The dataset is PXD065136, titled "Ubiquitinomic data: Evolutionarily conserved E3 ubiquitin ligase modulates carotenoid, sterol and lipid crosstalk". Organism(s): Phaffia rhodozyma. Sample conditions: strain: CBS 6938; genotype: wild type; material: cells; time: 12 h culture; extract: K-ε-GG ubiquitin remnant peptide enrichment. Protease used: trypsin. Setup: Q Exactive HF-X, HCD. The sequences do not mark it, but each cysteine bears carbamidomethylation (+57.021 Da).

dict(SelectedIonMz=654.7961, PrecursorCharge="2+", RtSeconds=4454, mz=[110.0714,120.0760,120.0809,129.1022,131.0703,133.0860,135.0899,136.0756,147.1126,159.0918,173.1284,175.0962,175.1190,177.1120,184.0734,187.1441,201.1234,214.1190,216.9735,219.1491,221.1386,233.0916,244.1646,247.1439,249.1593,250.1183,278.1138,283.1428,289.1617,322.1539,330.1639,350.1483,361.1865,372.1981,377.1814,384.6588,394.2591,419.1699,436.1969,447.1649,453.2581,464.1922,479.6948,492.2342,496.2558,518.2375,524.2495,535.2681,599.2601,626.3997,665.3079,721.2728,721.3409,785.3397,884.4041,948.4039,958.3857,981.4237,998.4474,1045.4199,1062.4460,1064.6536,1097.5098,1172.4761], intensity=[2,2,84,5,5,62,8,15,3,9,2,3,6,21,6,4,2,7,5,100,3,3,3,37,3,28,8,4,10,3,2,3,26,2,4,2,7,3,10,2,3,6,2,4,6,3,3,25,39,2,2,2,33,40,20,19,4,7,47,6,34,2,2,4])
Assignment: FVNYWYM(+15.99)GGR (prob. 0.99)
Elemental formula: C62H81N15O15S
Mass error: +1.5 ppm
Share of listed intensity explained: 74%
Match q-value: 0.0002
From protein: Mitochondrial pyruvate carrier (A0A0F7SFE7)
Location: 94-103
Organism: Phaffia rhodozyma
Neutral mass: 1307.578 Da
Order not shown by the fragments: F1-V2
Identified fragments:
175.1190  y1
289.1617  y3
436.1969  y4
599.2601  y5
785.3397  y6
948.4039  y7
1062.4460  y8
247.1439  b2
361.1865  b3
524.2495  b4
372.1981  y4-CH4SO
419.1699  y4-NH3
721.3409  y6-CH4SO
384.6588  y6-NH3 2+
884.4041  y7-CH4SO
998.4474  y8-CH4SO
1045.4199  y8-NH3
1097.5098  y9-CH4SO
219.1491  a2
496.2558  a4
214.1190  int VN
250.1183  int NY-CO
278.1138  int NY
322.1539  int YW-CO
350.1483  int YW
377.1814  int VNY
464.1922  int NYW
120.0809  imm. F
136.0756  imm. Y
159.0918  imm. W